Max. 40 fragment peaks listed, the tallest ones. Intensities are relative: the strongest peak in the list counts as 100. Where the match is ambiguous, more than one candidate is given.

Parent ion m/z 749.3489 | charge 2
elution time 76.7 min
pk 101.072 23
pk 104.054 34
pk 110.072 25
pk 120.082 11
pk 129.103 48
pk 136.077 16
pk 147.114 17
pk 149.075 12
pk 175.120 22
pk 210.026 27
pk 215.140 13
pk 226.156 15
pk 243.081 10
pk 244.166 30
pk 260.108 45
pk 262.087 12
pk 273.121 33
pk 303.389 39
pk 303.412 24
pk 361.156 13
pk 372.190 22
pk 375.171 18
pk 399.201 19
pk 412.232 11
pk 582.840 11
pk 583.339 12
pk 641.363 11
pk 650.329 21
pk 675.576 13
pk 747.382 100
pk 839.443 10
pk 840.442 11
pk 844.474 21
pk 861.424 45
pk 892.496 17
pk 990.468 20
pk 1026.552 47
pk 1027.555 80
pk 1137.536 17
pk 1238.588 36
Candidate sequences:
1) MQTFENPPTYNR - 99%
PTMs: none | Formula: C65H96N18O21S | Calculated mass: 1496.6718 Da | Error: +7.6 ppm | Explained intensity: 41% | Cleavages seen: 7 of 11 | From protein: V-type proton ATPase subunit a (Vha100-1, Q9XZ10) | Position in protein: 380-391
Fragment ions: [(747.382, "y6"), (260.108, "b2"), (861.424, "y7"), (1238.588, "y10"), (104.054, "M immonium"), (101.072, "Q immonium"), (175.120, "y1"), (650.329, "y5"), (990.468, "y8"), (1137.536, "y9"), (136.077, "Y immonium"), (361.156, "b3"), (120.082, "F immonium"), (243.081, "b2-NH3")]

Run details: In terms of species, the sample is from Drosophila melanogaster. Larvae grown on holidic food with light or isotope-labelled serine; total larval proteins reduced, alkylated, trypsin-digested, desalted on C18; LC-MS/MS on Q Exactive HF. Protein cleavage by trypsin. Fragmentation method: HCD.